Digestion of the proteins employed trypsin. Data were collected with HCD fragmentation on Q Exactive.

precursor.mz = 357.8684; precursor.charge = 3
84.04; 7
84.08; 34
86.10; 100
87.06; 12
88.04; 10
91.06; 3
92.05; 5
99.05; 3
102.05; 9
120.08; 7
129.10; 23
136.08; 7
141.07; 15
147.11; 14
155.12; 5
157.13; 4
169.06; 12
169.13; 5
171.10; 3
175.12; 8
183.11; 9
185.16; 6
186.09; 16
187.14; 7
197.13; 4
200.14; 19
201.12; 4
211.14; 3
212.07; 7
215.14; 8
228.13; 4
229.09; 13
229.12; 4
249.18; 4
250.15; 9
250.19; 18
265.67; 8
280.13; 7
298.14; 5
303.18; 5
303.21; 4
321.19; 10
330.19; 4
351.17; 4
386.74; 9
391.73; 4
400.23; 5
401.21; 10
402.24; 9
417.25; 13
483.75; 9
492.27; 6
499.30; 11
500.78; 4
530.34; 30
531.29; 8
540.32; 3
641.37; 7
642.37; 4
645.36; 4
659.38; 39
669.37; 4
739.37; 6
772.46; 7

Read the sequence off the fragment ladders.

The precursor at m/z 357.8684, charge 3+, has a neutral mass of 1070.583 Da.

y series from the C-terminal end, starting value H2O + H+ (19.018):
y1 147.11: +128.09 = K
y2 303.21: +156.10 = R
y3 417.25: +114.04 = N
y4 530.34: +113.09 = L/I
y5 659.38: +129.04 = E
y6 772.46: +113.08 = L/I
Delta mass, final y ion to intact peptide (MH+): 299.13 = a stretch that the mass alone does not identify

Result: <299.13>LELNRK, incomplete where a mass is shown. Any L could be I.

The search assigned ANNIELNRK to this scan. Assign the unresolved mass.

299.13 Da is ANN, whose residues add up to 299.123.
Its calculated mass is 1070.583 Da, and the precursor gives 1070.583.

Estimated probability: 99%
Fragment ions: imm. E-H2O 84.04, imm. K-NH3 84.08, imm. L/I 86.10, imm. N 87.06, imm. E 102.05, y1-H2O 129.10, y1 147.11, b2-NH3 169.06, b2 186.09, internal NI-CO 200.14, internal NI 228.13, internal NN 229.09, y4^2 265.67, y2 303.21, y5-H2O^2 321.19, y5^2 330.19, y6^2 386.74, y3-NH3 400.23, y3 417.25, y8-NH3^2 492.27, y8^2 500.78, y4 530.34, y5-H2O 641.37, y5 659.38, y6 772.46